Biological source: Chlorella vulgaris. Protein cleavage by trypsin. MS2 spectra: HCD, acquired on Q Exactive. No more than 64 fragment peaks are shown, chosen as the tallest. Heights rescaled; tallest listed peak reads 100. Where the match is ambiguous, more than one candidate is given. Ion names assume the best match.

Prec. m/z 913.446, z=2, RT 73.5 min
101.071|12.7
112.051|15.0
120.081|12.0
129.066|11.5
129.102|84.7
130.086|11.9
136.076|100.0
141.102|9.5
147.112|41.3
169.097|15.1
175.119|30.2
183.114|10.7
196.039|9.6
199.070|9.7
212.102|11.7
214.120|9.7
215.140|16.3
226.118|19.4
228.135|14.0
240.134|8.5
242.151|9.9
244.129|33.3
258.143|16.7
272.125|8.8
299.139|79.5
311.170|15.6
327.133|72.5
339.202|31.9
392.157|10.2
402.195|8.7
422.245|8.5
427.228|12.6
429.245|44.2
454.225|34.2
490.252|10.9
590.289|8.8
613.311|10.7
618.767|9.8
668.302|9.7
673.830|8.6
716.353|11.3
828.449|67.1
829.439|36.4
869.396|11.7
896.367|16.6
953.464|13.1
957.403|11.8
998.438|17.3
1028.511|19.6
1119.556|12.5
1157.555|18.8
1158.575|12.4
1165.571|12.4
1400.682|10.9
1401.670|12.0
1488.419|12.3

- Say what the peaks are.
  y1 = 147.112, y4 = 490.252, y7 = 828.449, y9 = 1028.511, y10 = 1157.555, y12 = 1400.682, b2 = 327.133, b7 = 869.396, b8 = 998.438, y1-H2O = 129.102, y1-NH3 = 130.086, y2-H2O = 258.143, a2 = 299.139, internal DK = 244.129, internal PLQ = 339.202, internal PLQD = 454.225, imm. Q = 101.071, imm. Y = 136.076

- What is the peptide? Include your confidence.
  YYVDKEAEPLQDVEK
Probability: 99%
Could also be: none in contention

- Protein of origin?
  Uncharacterized protein (D9Q98_006104, A0A9D4TWX3), residues 121 to 135.

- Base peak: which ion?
  That peak, m/z 136.076, is imm. Y: the immonium ion of tyrosine.